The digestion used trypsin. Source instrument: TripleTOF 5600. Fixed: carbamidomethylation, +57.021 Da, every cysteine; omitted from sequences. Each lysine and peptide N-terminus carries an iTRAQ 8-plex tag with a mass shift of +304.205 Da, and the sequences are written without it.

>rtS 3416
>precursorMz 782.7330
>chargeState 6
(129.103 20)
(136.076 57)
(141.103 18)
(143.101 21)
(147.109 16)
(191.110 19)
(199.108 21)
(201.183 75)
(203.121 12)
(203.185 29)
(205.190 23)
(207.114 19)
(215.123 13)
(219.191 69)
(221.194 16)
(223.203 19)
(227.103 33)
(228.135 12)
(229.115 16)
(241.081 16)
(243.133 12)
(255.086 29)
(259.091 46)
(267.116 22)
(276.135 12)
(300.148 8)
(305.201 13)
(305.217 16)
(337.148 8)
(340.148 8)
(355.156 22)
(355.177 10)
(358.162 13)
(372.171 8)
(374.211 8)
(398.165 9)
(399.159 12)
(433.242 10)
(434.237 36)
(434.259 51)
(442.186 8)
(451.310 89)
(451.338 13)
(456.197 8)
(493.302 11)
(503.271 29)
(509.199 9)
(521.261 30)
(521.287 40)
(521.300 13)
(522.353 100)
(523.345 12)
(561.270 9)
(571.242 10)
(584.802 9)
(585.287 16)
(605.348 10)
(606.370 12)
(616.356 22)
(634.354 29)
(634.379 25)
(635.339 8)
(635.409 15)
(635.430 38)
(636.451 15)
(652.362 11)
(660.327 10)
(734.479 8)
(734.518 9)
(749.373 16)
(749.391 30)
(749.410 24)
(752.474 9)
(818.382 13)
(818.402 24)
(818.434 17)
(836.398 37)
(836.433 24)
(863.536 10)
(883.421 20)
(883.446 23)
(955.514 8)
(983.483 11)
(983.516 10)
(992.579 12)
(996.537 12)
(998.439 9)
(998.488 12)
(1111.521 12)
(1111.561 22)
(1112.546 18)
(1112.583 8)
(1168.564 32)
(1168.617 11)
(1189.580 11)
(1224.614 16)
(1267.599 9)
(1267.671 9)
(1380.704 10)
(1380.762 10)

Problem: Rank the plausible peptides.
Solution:
  ESIN[Deamidated]SFQGVLDGKYDDLPEQSFYMVGGIEEVIAK | firm

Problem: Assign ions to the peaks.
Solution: [(136.076, "imm Y"), (337.148, "int PEQ-H2O"), (355.156, "int PEQ"), (372.171, "int IEE"), (398.165, "int SFY"), (434.259, "b1"), (442.186, "int PEQS"), (451.310, "y1"), (493.302, "a2"), (503.271, "b2-H2O"), (521.287, "b2"), (522.353, "y2"), (605.348, "int DGK"), (606.370, "a3"), (616.356, "b3-H2O"), (634.379, "b3"), (635.430, "y3"), (734.518, "y4"), (749.391, "b4"), (818.434, "b5-H2O"), (836.433, "b5"), (863.536, "y5"), (983.483, "b6"), (992.579, "y6"), (1111.561, "b7"), (1168.564, "b8"), (1189.580, "b16++"), (1267.671, "b9"), (1380.704, "b10")]

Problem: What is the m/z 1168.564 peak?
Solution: The annotation at m/z 1168.564 is b8, which stands for the first 8 residues (ESINSFQG), charge 1+.

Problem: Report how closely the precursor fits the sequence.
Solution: Computed m/z 782.7428, giving -12.5 ppm error.

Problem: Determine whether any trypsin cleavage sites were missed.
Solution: Missed cleavages: 1; C-terminal to K13.

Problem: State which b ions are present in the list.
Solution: b1, b2, b3, b4, b5, b6, b7, b8, b9, b10 and b16.